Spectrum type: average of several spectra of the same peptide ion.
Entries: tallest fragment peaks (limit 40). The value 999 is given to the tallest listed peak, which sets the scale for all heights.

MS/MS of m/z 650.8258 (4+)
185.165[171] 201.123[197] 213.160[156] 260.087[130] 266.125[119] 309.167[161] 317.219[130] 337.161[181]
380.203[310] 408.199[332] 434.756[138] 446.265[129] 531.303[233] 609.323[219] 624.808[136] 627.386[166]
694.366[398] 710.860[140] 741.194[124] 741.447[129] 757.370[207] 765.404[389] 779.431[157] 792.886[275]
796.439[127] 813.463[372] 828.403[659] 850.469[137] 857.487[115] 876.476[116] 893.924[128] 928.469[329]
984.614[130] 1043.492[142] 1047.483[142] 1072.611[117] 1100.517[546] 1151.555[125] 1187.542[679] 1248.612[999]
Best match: IKLSAN[Deamidated]WMAAAGHPGEDAGLYEAVK, 0.90
Modifications: deamidation on N6 | Theoretical neutral mass: 2599.2741 Da | Protein's organism: Escherichia coli | Order not shown by the fragments: I1-W7, A11-H13, G15-D17, G19-L20, A23-K25
Marked peaks: 266.125 [AGH internal], 317.219 [y3], 337.161 [AAGH internal], 446.265 [y4], 609.323 [y5], 624.808 [y12++], 757.370 [y15++], 779.431 [y7], 792.886 [y16++], 796.439 [b7-H2O], 828.403 [y17++], 850.469 [y8], 893.924 [y18++], 928.469 [b8-NH3], 1151.555 [y11], 1248.612 [y12]

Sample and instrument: Sample: Escherichia coli. Frag. method: HCD.